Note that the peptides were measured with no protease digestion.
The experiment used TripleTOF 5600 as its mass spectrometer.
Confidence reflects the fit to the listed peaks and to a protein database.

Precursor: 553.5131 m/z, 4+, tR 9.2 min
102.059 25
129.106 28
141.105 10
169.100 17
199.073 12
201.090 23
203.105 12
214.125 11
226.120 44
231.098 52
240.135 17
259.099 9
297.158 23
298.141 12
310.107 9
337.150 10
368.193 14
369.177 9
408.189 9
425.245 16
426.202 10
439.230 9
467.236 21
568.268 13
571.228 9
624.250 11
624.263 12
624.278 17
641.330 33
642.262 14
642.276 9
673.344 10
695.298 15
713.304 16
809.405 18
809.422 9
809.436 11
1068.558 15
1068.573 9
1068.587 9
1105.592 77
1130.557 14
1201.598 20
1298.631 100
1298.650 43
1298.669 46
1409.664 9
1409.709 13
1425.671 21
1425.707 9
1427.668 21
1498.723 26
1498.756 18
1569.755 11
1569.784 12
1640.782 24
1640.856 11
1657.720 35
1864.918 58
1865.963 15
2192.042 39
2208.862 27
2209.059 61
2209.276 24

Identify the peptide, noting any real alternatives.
{"ESEPQAAAEPAEAKEGKEKPD": "99%"}

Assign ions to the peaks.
{"231.098": "y2", "1298.650": "y12", "641.330": "y12-NH3++", "1498.723": "y14", "102.059": "a1", "1640.782": "y16", "297.158": "int(PQA)", "467.236": "y18++++", "1427.668": "y13", "1201.598": "y11", "713.304": "b7", "695.298": "b7-H2O", "1865.963": "y18", "368.193": "int(PQAA)", "1130.557": "y10", "568.268": "int(PQAAAE)", "1409.709": "y13-H2O", "1569.784": "y15", "298.141": "int(AEP)", "624.263": "b6-H2O", "199.073": "b2-H2O", "673.344": "y6", "426.202": "int(EPQA)", "642.276": "b6", "1409.664": "b14", "369.177": "int(AAEP)", "571.228": "b5", "439.230": "int(PQAAA)"}